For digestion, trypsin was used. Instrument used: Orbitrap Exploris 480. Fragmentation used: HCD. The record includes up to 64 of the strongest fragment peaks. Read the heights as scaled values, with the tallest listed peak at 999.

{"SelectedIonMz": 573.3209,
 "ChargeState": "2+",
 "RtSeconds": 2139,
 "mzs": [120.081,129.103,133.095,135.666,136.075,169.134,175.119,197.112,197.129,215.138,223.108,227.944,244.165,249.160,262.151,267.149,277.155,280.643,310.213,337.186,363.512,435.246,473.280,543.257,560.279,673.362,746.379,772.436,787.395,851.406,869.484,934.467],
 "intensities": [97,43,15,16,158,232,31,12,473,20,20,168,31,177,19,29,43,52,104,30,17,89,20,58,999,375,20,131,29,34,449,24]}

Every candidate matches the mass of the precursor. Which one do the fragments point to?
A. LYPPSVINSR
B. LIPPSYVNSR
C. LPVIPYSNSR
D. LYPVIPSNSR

Choose D, LYPVIPSNSR. The matched b and y ions number 6 for A, 2 for B, 3 for C and 11 for D.

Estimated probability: 99%
Peak labels:
560.279 y5
197.129 int(PV)
869.484 y8
673.362 y6
169.134 int(PV-CO)
249.160 a2
136.075 imm(Y)
772.436 y7
310.213 int(PVI)
435.246 y8²⁺
543.257 y5-NH3
280.643 y5²⁺
277.155 b2
175.119 y1
337.186 y6²⁺
473.280 b4
262.151 y2